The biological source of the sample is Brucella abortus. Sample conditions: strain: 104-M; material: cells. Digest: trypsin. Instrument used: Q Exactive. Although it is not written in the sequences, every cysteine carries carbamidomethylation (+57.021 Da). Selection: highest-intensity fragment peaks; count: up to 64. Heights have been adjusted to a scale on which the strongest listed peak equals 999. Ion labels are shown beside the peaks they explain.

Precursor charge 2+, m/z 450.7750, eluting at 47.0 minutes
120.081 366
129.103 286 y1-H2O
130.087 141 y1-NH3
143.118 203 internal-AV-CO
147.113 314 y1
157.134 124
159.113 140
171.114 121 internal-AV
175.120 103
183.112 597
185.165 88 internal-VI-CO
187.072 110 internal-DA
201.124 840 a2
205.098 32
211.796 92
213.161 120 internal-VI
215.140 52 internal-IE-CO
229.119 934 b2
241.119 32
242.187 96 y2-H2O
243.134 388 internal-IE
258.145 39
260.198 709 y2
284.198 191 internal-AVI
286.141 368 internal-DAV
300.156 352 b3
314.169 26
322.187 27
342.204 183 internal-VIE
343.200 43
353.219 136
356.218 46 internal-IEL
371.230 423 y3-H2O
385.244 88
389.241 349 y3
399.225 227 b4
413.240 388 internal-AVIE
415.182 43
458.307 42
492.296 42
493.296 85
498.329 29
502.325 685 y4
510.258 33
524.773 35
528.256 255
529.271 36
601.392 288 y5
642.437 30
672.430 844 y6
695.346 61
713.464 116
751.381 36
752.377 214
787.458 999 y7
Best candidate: LDAVIELK
Conf.: almost certain
Other candidates: none close
Modifications: none
Calculated mass: 899.5328 Da
Precursor mass error: +3.0 ppm
Protein match: Adenylate kinase (adk, Q57CS9)
Residues: 107-114
Protein's organism: Brucella abortus
Precursor neutral mass: 899.535 Da
Order not shown by the fragments: none